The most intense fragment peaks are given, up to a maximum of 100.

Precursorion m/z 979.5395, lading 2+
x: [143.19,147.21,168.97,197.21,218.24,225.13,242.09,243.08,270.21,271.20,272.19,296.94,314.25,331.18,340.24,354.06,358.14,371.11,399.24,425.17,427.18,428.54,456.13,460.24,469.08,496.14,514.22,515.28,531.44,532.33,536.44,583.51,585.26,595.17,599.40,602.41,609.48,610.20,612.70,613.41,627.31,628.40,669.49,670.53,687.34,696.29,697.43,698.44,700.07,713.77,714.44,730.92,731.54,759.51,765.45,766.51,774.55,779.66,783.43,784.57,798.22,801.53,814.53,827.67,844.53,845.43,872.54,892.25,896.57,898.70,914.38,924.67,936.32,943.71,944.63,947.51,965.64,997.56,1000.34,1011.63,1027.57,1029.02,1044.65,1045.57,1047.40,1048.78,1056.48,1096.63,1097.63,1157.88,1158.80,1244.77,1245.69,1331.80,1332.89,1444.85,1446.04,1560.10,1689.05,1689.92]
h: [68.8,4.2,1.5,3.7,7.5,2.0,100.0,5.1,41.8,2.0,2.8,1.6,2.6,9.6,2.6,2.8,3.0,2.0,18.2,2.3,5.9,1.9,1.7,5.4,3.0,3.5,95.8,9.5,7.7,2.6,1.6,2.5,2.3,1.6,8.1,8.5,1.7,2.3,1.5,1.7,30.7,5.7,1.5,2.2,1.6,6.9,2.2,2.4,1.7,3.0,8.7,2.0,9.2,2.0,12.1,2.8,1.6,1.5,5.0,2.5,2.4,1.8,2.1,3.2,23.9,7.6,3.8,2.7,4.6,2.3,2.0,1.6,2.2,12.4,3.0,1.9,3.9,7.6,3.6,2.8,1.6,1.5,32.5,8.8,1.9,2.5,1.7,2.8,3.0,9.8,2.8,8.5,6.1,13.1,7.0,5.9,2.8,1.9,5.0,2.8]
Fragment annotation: a1 143.19, y1 147.21, y2 218.24, a2 242.09, b2 270.21, y3-NH3 314.25, y3 331.18, b3 399.24, y4 460.24, b4 514.22, b4 13C 515.28, y5 531.44, y5 13C 532.33, a5 599.40, y6 602.41, b5 627.31, b5 13C 628.40, b6 714.44, y7 731.54, b7-H2O 783.43, b7-H2O 13C 784.57, y8 844.53, y8 13C 845.43, b8-H2O 896.57, y9 943.71, y9 13C 944.63, b9-H2O 997.56, y10 1044.65, y10 13C 1045.57, b10-H2O 1096.63, b10-NH3 1097.63, y11 1157.88, y11 13C 1158.80, y12 1244.77, y12 13C 1245.69, y13 1331.80, y13 13C 1332.89, y14 1444.85, y14 13C 1446.04, y16 1689.05, y16 13C 1689.92
Match: (cam)-IVEDLSSLTVLEAAELAK [moderate, 65%]
Measured neutral mass: 1957.064 Da

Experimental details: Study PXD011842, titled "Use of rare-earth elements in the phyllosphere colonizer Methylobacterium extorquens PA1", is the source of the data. The sample comes from Methylorubrum extorquens PA1. Conditions of this sample: strain: PA1; material: bacterial cells. Protein digestion was performed with trypsin. Measured on Orbitrap Fusion (HCD). MS2 resolution: low (0.5 m/z tolerance).